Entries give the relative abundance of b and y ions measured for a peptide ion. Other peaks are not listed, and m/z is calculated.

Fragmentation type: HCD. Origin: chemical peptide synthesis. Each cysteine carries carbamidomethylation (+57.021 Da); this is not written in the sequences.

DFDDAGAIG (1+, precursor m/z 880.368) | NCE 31
692.2522 100 <b7>;
378.1296 74 <b3>;
263.1026 63 <b2>;
621.2151 55 <b6>;
493.1565 51 <b4>;
564.1936 28 <b5>;
189.1234 11 <y2>

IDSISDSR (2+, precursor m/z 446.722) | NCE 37
262.1510 100 <y2>;
664.3260 78 <y6>;
779.3530 58 <y7>;
464.2100 45 <y4>;
229.1183 31 <b2>;
175.1190 15 <y1>;
577.2940 14 <y5>;
316.1503 9 <b3>;
377.1779 6 <y3>

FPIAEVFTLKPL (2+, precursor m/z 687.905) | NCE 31
229.1547 100 <y2>;
245.1284 21 <b2>;
657.3607 20 <b6>;
1018.5608 14 <b9>;
1017.5979 11 <y9>;
358.2125 10 <b3>;
357.2496 9 <y3>;
614.3710 9 <y11^2>;
429.2496 8 <b4>;
558.2922 8 <b5>;
718.4498 7 <y6>;
804.4291 6 <b7>;
817.5182 5 <y7>;
946.5608 5 <y8>;
1130.6820 5 <y10>;
905.4767 4 <b8>;
1146.6558 4 <b10>

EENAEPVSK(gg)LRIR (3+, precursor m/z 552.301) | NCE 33
541.8433 100 <y8^2>;
698.9046 29 <y11^2>;
606.3646 23 <y9^2>;
641.8831 18 <y10^2>;
175.1190 5 <y1>;
259.0925 4 <b2>;
443.7827 3 <y6^2>;
763.4259 3 <y12^2>;
493.3169 2 <y7^2>;
288.2030 1 <y2>;
373.1354 1 <b3>;
444.1725 1 <b4>;
886.5581 1 <y6>

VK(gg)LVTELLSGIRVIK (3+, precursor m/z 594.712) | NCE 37
772.5040 100 <y7>;
885.5880 40 <y8>;
685.4719 30 <y6>;
784.4564 28 <b6>;
455.2976 15 <b3>;
897.5404 13 <b7>;
998.6721 12 <y9>;
147.1128 11 <y1>;
1228.7623 11 <y11>;
720.9611 9 <y13^2>;
614.8848 8 <y11^2>;
342.2136 7 <b2>;
386.7556 7 <y7^2>;
554.3660 7 <b4>;
655.4138 7 <b5>;
515.3664 6 <y4>;
664.4190 6 <y12^2>;
1127.7147 6 <y10>;
443.2976 4 <y8^2>;
628.4504 4 <y5>;
260.1969 3 <y2>;
499.8397 3 <y9^2>;
712.4352 3 <b12^2>;
1327.8308 3 <y12>;
359.2653 2 <y3>;
564.3610 2 <y10^2>;
842.0300 2 <y14^2>;
343.2396 1 <y6^2>;
392.7318 1 <b6^2>

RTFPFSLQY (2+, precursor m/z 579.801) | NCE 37
736.3777 100 <b6>;
405.2245 59 <b3>;
182.0812 46 <y1>;
649.3456 41 <b5>;
849.4617 32 <b7>;
977.5203 14 <b8>;
251.6423 11 <b4^2>;
310.1397 8 <y2>;
258.1561 6 <b2>;
368.6925 6 <b6^2>;
502.2773 5 <b4>